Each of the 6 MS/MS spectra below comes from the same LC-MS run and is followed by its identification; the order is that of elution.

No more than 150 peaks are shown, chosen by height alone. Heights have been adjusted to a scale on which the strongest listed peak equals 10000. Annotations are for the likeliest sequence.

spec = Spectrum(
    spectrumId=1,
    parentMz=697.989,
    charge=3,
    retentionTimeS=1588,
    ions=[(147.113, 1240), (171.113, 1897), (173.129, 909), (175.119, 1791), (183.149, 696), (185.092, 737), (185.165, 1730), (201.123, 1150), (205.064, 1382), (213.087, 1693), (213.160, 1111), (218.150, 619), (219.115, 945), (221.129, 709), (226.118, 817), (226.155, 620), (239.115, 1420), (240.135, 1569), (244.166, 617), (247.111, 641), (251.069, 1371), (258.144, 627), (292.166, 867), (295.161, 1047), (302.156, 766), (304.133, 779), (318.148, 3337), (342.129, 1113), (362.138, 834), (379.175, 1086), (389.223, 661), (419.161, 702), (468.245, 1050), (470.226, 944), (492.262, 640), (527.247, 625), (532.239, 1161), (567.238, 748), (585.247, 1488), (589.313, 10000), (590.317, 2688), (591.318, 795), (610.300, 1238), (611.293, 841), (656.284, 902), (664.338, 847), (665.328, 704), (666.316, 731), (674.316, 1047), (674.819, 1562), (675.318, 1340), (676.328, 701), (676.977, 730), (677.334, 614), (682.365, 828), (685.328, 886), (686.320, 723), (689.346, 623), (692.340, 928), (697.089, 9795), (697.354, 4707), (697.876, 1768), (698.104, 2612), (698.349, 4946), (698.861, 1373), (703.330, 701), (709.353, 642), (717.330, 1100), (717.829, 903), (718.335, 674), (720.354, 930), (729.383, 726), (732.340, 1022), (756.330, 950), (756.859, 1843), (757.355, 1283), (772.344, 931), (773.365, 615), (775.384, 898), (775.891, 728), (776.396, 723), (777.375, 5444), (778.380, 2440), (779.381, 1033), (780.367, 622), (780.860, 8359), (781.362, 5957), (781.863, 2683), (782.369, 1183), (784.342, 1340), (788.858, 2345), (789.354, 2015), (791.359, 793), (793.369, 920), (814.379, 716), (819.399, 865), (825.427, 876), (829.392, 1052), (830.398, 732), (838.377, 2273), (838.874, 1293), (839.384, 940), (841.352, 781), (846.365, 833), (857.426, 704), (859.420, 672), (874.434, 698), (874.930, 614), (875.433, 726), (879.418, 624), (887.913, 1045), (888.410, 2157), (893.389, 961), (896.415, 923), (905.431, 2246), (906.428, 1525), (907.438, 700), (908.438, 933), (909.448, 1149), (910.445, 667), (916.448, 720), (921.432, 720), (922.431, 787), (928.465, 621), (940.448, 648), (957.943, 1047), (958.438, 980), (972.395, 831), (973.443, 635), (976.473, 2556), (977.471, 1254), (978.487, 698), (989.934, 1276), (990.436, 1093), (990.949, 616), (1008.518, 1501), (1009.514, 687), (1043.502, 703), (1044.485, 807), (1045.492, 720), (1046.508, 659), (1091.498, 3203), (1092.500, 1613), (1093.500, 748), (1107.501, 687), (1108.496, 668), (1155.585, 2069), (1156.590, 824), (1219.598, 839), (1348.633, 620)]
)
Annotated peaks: 175.119 [y1] | 379.175 [y3] | 492.262 [y4] | 589.313 [y5] | 295.161 [y5^2] | 720.354 [y6] | 777.375 [y7] | 905.431 [y8] | 976.473 [y9] | 1091.498 [y10] | 1219.598 [y11] | 610.300 [y11^2] | 1348.633 [y12] | 674.819 [y12^2] | 732.340 [y13^2] | 780.860 [y14^2] | 838.377 [y15^2] | 887.913 [y16^2] | 989.934 [y18^2] | 171.113 [b2] | 318.148 [b3] | 532.239 [b5] | 703.330 [y6-NH3] | 888.410 [y8-NH3] | 666.316 [y12-NH3^2] | 772.344 [y14-NH3^2] | 957.943 [y18-CH4SO^2] | 468.245 [b5-CH4SO] | 611.293 [b6-H2O] | 185.092 [int(DP-CO)] | 205.064 [int(GM[+15.9949])] | 213.087 [int(DP)] | 219.115 [int(M[+15.9949]V-CO)] | 240.135 [int(EK-H2O)] | 247.111 [int(M[+15.9949]V)] | 258.144 [int(EK)] | 304.133 [int(GM[+15.9949]V)] | 342.129 [int(PDE)] | 362.138 [int(M[+15.9949]VD)] | 419.161 [int(GM[+15.9949]VD)] | 470.226 [int(PDEK)] | 590.317 [y5 M+1] | 591.318 [y5 M+2] | 675.318 [y12^2 M+1] | 778.380 [y7 M+1] | 779.381 [y7 M+2] | 781.362 [y14^2 M+1] | 781.863 [y14^2 M+2] | 782.369 [y14^2 M+3] | 838.874 [y15^2 M+1] | 906.428 [y8 M+1] | 907.438 [y8 M+2] | 958.438 [y18-CH4SO^2 M+1] | 977.471 [y9 M+1] | 990.436 [y18^2 M+1] | 1092.500 [y10 M+1] | 1093.500 [y10 M+2]
Putative IDs:
  LGM[+15.9949]VDPDEKDAQGMPLTCR	probable

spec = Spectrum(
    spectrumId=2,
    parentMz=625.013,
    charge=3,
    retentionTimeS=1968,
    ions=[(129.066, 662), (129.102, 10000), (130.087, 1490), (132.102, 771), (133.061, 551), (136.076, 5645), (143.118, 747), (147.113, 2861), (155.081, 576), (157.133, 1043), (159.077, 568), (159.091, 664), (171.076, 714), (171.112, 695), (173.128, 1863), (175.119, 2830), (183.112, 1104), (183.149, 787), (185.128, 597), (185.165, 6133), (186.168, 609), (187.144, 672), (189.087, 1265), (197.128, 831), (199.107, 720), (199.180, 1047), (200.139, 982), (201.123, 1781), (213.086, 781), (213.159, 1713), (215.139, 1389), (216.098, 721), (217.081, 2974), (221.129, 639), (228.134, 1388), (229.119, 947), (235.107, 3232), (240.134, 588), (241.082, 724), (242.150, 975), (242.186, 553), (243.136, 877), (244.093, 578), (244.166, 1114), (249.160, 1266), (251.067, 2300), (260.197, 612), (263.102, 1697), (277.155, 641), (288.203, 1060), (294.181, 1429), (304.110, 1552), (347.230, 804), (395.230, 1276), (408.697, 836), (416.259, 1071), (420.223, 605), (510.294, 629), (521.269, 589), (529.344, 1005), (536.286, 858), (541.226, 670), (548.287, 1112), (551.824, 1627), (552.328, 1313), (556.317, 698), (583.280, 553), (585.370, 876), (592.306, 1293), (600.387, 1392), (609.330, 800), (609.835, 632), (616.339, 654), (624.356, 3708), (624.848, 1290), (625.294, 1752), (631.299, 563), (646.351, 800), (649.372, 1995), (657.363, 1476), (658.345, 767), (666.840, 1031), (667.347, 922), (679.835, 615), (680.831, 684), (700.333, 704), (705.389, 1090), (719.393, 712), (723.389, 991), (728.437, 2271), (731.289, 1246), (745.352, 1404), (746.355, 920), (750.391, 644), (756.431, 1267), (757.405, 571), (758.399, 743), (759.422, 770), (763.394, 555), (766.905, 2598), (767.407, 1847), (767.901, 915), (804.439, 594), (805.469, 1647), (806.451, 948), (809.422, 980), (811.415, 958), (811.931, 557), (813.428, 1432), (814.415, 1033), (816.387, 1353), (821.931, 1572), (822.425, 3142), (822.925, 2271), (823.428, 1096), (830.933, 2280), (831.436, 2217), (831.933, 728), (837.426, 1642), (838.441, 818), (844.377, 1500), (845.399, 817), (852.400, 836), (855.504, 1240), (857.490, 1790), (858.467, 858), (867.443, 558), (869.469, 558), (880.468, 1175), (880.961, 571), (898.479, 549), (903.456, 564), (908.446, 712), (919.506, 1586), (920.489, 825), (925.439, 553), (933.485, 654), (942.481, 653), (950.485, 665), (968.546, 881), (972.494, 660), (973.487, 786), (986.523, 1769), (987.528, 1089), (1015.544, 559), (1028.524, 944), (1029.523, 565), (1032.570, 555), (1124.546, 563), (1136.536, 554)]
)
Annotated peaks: 147.113 [y1] | 294.181 [y2] | 395.230 [y3] | 551.824 [y9^2] | 609.330 [y10^2] | 666.840 [y11^2] | 723.389 [y12^2] | 766.905 [y13^2] | 830.933 [y14^2] | 880.468 [y15^2] | 213.159 [b2] | 129.102 [y1-H2O] | 130.087 [y1-NH3] | 277.155 [y2-NH3] | 758.399 [y13-NH3^2] | 821.931 [y14-H2O^2] | 822.425 [y14-NH3^2] | 867.443 [b8-NH3] | 185.165 [a2] | 186.168 [a2 M+1] | 552.328 [y9^2 M+1] | 609.835 [y10^2 M+1] | 667.347 [y11^2 M+1] | 767.407 [y13^2 M+1] | 822.925 [y14-NH3^2 M+1] | 823.428 [y14-NH3^2 M+2] | 831.436 [y14^2 M+1] | 831.933 [y14^2 M+2]
Putative IDs:
  LVQSLDDIRNPNITFK	secure
Probable co-eluting peptide: DFEEQALQLR/2 at m/z 624.81, with 175.119 [y1] | 263.102 [b2] | 288.203 [y2] | 416.259 [y3] | 529.344 [y4] | 728.437 [y6] | 986.523 [y8]

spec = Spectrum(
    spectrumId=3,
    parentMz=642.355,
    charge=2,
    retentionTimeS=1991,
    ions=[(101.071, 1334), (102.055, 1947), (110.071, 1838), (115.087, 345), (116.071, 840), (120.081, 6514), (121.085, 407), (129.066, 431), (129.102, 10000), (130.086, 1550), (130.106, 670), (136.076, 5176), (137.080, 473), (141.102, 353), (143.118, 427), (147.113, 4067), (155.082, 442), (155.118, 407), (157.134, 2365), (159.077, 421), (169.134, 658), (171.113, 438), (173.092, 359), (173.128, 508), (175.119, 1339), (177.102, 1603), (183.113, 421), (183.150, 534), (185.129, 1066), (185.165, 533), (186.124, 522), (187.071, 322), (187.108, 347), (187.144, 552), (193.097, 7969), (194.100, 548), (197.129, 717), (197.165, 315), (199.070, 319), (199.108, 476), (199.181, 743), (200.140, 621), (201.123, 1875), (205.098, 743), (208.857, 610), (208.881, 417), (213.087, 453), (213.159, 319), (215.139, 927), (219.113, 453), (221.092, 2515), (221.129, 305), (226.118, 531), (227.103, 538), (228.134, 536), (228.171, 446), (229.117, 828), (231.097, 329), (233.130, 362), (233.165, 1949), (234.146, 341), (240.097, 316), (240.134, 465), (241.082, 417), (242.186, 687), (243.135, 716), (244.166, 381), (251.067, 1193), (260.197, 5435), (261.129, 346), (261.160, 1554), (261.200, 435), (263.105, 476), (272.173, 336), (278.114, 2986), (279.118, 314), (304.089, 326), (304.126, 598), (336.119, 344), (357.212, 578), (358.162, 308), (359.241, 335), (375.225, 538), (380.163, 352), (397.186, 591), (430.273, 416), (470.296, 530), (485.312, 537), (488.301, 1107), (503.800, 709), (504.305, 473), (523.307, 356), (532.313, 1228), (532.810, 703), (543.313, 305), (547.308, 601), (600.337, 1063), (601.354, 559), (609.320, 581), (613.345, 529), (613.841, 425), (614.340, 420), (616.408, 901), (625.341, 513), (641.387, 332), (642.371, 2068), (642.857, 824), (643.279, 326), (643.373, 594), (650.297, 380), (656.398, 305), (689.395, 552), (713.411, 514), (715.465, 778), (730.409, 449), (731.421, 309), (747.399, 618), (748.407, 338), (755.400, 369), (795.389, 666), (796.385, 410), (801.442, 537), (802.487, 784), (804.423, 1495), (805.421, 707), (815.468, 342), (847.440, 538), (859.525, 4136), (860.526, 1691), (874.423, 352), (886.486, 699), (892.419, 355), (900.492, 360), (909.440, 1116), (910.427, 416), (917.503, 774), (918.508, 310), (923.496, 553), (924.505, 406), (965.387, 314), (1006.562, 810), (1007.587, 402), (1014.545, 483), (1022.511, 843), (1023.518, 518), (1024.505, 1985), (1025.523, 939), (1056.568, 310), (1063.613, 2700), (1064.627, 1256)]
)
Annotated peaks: 147.113 [y1] | 260.197 [y2] | 375.225 [y3] | 488.301 [y4] | 616.408 [y5] | 715.465 [y6] | 859.525 [y8] | 430.273 [y8^2] | 503.800 [y9^2] | 1063.613 [y10] | 532.313 [y10^2] | 221.092 [b2] | 278.114 [b3] | 1024.505 [b10] | 129.102 [y1-H2O] | 130.086 [y1-NH3] | 242.186 [y2-H2O] | 357.212 [y3-H2O] | 470.296 [y4-H2O] | 523.307 [y10-H2O^2] | 650.297 [b7-H2O] | 193.097 [a2] | 177.102 [int(GF-CO)] | 187.108 [int(SV)] | 201.123 [int(LD-CO)] | 205.098 [int(GF)] | 228.171 [int(VK)] | 229.117 [int(LD)] | 120.081 [F immonium] | 136.076 [Y immonium] | 121.085 [F immonium M+1] | 130.106 [y1-H2O M+1] | 137.080 [Y immonium M+1] | 194.100 [a2 M+1] | 261.200 [y2 M+1] | 279.118 [b3 M+1] | 504.305 [y9^2 M+1] | 532.810 [y10^2 M+1] | 860.526 [y8 M+1]
Putative IDs:
  GYGFGSVKLDLK	secure

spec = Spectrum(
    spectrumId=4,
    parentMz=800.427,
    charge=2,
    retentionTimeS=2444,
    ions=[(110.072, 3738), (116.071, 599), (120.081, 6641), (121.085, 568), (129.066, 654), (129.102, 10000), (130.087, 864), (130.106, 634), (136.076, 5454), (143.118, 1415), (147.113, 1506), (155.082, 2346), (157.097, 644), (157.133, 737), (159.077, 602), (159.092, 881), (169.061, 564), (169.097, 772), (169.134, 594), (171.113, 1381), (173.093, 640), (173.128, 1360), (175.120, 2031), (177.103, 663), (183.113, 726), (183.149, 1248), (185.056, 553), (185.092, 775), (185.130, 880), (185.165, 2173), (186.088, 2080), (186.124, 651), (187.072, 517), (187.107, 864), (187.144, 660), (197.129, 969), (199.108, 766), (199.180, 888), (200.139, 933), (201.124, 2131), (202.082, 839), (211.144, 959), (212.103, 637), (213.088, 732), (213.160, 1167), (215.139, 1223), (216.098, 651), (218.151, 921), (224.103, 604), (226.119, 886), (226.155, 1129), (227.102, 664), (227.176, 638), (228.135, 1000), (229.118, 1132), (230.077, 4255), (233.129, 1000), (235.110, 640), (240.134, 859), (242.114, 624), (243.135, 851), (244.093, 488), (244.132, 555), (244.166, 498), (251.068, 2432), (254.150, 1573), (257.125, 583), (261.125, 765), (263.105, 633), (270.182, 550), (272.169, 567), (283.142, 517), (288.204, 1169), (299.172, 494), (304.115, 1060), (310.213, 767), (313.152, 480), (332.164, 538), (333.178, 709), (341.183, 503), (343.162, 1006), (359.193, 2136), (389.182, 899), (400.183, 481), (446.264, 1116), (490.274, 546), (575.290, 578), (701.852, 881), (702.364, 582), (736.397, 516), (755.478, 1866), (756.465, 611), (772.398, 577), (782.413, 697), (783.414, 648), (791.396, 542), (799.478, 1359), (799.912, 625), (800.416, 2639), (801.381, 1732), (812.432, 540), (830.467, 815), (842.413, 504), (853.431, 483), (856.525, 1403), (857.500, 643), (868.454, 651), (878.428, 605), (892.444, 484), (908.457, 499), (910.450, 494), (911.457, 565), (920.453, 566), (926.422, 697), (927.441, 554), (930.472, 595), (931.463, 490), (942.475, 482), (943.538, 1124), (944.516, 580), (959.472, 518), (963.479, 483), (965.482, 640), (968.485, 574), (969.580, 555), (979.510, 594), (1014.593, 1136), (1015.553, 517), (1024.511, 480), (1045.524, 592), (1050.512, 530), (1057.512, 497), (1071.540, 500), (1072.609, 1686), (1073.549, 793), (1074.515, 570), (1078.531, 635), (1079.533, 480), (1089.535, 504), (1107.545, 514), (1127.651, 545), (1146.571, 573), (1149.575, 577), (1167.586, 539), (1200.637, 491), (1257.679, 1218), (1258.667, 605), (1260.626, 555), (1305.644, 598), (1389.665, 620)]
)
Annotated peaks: 147.113 [y1] | 218.151 [y2] | 333.178 [y3] | 446.264 [y4] | 755.478 [y7] | 856.525 [y8] | 1072.609 [y10] | 1257.679 [y12] | 230.077 [b2] | 343.162 [b3] | 400.183 [b4] | 129.102 [y1-H2O] | 130.087 [y1-NH3] | 200.139 [y2-H2O] | 201.124 [y2-NH3] | 202.082 [a2] | 130.106 [y1-H2O M+1]
Putative IDs:
  DNLGQCITPLVIDAK	probable

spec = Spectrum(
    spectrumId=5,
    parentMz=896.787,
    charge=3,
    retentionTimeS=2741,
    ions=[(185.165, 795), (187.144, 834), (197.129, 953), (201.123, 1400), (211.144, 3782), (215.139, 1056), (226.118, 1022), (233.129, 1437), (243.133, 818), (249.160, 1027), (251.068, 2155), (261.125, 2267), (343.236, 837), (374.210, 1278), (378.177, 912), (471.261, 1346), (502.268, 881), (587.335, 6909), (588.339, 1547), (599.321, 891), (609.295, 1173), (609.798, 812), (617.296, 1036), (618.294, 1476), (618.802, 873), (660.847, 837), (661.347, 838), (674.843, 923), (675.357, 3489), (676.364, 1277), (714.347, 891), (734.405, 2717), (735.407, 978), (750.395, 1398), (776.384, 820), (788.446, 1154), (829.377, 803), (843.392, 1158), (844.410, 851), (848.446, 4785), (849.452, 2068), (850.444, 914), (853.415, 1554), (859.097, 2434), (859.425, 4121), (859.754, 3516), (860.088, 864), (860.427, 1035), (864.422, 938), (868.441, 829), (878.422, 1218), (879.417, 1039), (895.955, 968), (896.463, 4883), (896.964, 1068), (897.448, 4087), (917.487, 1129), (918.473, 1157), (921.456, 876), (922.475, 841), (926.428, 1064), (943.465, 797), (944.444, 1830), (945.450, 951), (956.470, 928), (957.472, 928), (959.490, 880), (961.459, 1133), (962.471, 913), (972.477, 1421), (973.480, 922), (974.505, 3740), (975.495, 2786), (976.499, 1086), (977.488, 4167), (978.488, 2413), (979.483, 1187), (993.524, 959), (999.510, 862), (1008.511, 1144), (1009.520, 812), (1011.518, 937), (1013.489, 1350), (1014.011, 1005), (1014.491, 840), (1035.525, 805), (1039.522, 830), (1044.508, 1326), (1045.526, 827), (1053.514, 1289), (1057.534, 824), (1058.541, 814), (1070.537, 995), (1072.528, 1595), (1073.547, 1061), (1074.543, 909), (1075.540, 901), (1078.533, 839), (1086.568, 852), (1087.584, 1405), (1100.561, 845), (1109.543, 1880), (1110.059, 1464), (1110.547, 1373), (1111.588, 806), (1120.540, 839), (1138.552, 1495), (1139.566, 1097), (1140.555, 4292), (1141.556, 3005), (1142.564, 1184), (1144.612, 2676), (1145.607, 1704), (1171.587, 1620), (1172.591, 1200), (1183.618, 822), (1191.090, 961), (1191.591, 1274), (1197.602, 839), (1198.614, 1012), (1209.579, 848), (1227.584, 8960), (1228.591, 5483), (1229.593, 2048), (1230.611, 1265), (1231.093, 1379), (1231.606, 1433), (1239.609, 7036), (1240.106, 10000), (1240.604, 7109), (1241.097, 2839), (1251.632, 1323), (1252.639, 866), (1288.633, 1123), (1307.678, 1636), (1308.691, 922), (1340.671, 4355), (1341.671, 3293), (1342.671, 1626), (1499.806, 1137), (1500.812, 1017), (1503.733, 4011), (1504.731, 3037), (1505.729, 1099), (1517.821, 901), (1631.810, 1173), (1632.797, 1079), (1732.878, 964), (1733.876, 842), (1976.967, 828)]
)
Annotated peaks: 587.335 [y5] | 734.405 [y6] | 848.446 [y7] | 977.488 [y8] | 1140.555 [y9] | 1227.584 [y10] | 1340.671 [y11] | 1503.733 [y12] | 1631.810 [y13] | 1732.878 [y14] | 1976.967 [y16] | 1109.543 [y18^2] | 1191.090 [y19^2] | 1239.609 [y20^2] | 859.097 [y21^3] | 211.144 [b2] | 471.261 [b4] | 956.470 [b8] | 1057.534 [b9] | 674.843 [b11^2] | 959.490 [y8-H2O] | 1209.579 [y10-H2O] | 1231.093 [y20-NH3^2] | 1039.522 [b9-H2O] | 1197.602 [b20-NH3^2] | 197.129 [int(PV)] | 201.123 [int(LS)] | 233.129 [int(PY-CO)] | 261.125 [int(PY)] | 374.210 [int(PYL)] | 502.268 [int(PYLQ)] | 599.321 [int(PPYLQ)] | 617.296 [int(PYLQD)] | 714.347 [int(PPYLQD)] | 588.339 [y5 M+1] | 735.407 [y6 M+1] | 849.452 [y7 M+1] | 859.425 [y21^3 M+1] | 859.754 [y21^3 M+2] | 860.088 [y21^3 M+3] | 957.472 [b8 M+1] | 978.488 [y8 M+1] | 979.483 [y8 M+2] | 1058.541 [b9 M+1] | 1141.556 [y9 M+1] | 1142.564 [y9 M+2] | 1191.591 [y19^2 M+1] | 1228.591 [y10 M+1] | 1229.593 [y10 M+2] | 1240.106 [y20^2 M+1] | 1240.604 [y20^2 M+2] | 1241.097 [y20^2 M+3] | 1341.671 [y11 M+1] | 1342.671 [y11 M+2] | 1504.731 [y12 M+1] | 1505.729 [y12 M+2] | 1733.876 [y14 M+1]
Putative IDs:
  LPPYLQDETKYLSYENFPVLCR	probable

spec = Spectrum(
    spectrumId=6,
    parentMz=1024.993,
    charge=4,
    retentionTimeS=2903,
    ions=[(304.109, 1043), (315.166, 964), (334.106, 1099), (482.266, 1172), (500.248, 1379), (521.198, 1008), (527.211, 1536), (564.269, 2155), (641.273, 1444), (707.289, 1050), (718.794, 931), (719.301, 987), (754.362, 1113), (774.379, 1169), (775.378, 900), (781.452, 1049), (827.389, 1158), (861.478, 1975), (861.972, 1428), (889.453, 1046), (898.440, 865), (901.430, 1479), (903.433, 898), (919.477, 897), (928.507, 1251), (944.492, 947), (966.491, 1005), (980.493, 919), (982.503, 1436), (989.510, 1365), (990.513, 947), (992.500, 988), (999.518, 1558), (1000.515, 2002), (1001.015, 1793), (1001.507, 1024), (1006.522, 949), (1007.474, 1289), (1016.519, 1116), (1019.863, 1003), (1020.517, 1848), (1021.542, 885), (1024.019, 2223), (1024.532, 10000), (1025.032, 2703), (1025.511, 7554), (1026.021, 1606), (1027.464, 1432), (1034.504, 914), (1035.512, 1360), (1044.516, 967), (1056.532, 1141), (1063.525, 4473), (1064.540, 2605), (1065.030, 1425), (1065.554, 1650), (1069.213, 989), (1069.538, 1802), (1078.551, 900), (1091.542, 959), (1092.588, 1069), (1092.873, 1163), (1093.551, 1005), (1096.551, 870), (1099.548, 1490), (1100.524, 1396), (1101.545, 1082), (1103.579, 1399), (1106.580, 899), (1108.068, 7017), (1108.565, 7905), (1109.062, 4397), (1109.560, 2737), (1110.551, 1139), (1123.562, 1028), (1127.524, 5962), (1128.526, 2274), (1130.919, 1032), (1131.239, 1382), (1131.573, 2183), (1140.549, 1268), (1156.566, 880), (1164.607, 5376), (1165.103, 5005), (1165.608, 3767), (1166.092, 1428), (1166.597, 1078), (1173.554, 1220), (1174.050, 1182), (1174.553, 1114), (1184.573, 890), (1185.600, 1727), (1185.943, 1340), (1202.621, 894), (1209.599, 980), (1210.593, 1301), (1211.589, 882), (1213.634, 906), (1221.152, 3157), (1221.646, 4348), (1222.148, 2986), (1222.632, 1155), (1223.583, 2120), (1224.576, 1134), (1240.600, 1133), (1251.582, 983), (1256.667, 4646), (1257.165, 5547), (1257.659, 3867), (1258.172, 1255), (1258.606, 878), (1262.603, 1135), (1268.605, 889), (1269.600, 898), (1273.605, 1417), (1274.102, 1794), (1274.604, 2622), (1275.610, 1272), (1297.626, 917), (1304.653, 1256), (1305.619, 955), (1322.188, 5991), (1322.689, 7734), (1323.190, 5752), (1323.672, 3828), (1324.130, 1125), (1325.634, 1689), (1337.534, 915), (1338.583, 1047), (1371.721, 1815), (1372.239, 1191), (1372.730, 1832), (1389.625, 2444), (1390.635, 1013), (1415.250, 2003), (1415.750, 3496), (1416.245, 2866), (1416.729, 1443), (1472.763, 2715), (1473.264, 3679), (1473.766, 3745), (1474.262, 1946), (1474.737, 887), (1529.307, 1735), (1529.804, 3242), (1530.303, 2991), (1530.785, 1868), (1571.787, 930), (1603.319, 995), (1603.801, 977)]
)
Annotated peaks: 482.266 [y4] | 781.452 [y7] | 928.507 [y8] | 861.478 [y15^2] | 1000.515 [y17^2] | 1108.068 [y19^2] | 1164.607 [y20^2] | 1221.152 [y21^2] | 1256.667 [y22^2] | 1322.188 [y23^2] | 1371.721 [y24^2] | 1415.250 [y25^2] | 1472.763 [y26^2] | 1529.307 [y27^2] | 1019.863 [y27^3] | 1130.919 [y30^3] | 315.166 [b4] | 707.289 [b7] | 1099.548 [y19-NH3^2] | 527.211 [b6-NH3] | 1337.534 [b13-H2O] | 1020.517 [precursor-H2O^4] | 334.106 [int(DAM[Oxidation])] | 861.972 [y15^2 M+1] | 1001.015 [y17^2 M+1] | 1108.565 [y19^2 M+1] | 1109.062 [y19^2 M+2] | 1109.560 [y19^2 M+3] | 1165.103 [y20^2 M+1] | 1165.608 [y20^2 M+2] | 1221.646 [y21^2 M+1] | 1222.148 [y21^2 M+2] | 1257.165 [y22^2 M+1] | 1257.659 [y22^2 M+2] | 1322.689 [y23^2 M+1] | 1323.190 [y23^2 M+2] | 1415.750 [y25^2 M+1] | 1416.245 [y25^2 M+2] | 1473.264 [y26^2 M+1] | 1473.766 [y26^2 M+2] | 1474.262 [y26^2 M+3] | 1529.804 [y27^2 M+1] | 1530.303 [y27^2 M+2]
Putative IDs:
  SVGADNYDAM[Oxidation]LDSVMALISQYDVGRDKTHFSIVTYAK	probable

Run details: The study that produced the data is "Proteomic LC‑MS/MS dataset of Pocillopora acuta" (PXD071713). This one is from Pocillopora acuta. Sample conditions: material: whole larvae (pool of 10); time: planula larva. Protein digestion was performed with trypsin. Instrument: Q Exactive HF; fragmentation: HCD.